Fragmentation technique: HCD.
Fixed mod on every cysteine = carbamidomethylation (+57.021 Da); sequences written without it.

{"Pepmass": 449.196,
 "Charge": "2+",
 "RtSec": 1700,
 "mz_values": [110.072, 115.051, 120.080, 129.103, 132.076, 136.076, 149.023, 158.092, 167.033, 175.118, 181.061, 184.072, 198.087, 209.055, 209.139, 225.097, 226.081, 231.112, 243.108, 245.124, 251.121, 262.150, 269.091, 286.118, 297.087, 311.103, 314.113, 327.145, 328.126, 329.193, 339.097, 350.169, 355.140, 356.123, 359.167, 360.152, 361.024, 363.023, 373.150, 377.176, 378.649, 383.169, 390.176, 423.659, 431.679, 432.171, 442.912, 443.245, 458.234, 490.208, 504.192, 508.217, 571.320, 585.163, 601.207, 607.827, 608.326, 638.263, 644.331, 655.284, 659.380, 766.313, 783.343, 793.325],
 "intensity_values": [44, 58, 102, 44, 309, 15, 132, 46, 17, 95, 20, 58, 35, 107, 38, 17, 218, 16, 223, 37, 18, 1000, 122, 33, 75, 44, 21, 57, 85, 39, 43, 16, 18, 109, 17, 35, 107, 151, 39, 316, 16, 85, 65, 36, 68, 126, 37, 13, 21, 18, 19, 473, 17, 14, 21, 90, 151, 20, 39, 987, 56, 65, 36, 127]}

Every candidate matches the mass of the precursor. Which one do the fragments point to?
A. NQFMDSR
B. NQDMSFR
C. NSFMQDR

A - NQFMDSR.

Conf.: 99%
Peak annotations: 120.080 imm F | 158.092 y1-NH3 | 175.118 y1 | 225.097 b2-H2O | 226.081 b2-NH3 | 243.108 b2 | 245.124 y2-NH3 | 262.150 y2 | 359.167 y3-H2O | 360.152 y3-NH3 | 373.150 b3-NH3 | 377.176 y3 | 383.169 y6-H2O²⁺ | 390.176 b3 | 490.208 y4-H2O | 504.192 b4-NH3 | 508.217 y4 | 638.263 y5-NH3 | 655.284 y5 | 766.313 y6-NH3 | 783.343 y6